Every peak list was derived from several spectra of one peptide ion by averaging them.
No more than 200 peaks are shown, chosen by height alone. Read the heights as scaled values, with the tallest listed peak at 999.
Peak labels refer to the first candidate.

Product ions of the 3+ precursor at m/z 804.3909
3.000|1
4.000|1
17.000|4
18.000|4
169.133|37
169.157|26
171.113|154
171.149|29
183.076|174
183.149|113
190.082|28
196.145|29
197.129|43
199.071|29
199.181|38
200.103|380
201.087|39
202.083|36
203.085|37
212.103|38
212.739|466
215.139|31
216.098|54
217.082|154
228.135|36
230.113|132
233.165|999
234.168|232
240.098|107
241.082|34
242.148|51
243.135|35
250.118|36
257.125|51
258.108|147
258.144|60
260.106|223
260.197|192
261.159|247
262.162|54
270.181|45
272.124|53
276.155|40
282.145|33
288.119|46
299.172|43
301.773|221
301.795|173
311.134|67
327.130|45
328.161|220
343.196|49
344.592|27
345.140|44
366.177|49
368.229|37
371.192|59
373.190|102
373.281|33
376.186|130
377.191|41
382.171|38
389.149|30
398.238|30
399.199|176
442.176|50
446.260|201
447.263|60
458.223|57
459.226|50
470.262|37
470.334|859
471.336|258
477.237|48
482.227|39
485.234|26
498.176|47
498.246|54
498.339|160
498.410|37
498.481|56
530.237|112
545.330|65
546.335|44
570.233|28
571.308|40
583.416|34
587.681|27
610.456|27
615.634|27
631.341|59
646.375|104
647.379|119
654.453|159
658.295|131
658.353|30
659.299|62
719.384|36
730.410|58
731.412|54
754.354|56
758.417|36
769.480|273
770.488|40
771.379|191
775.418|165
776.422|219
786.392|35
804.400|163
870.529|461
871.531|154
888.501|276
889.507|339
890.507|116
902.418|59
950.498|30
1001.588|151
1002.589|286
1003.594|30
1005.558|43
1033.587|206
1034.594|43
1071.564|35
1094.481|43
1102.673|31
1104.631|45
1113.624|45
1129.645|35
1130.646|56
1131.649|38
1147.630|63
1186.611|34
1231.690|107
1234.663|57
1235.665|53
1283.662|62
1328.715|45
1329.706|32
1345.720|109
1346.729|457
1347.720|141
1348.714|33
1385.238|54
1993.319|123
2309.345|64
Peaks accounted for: 183.076 -> b2-NH3, 200.103 -> b2, 260.197 -> y2, 288.119 -> internal TDA, 311.134 -> b3-NH3, 328.161 -> b3, 373.190 -> internal MQL, 373.281 -> y3, 382.171 -> b4-NH3, 399.199 -> b4, 470.334 -> y4, 471.336 -> y4 iso1, 530.237 -> b5, 583.416 -> y5, 654.453 -> y6, 658.295 -> b6, 659.299 -> b6 iso1, 754.354 -> b7-NH3, 769.480 -> y7, 770.488 -> y7 iso1, 771.379 -> b7, 804.400 -> precursor+++, 870.529 -> y8, 871.531 -> y8 iso1, 1033.587 -> y9, 1034.594 -> y9 iso1, 1147.630 -> y10
Candidates:
1) AQQAMQLM(+15.99)QE(+31.99)GNYTDALPLLK (prob. 0.99)
PTMs: oxidation on M8 and dioxidation on E10 | Monoisotopic mass: 2410.1508 Da | Share of listed intensity explained: 32% | Backbone bonds with an ion: 15 of 20 | Order not fixed by the main ion series: A1-Q2, M8-G11, L20-K21

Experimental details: Sample organism: Escherichia coli. The technique used to fragment the peptides was HCD.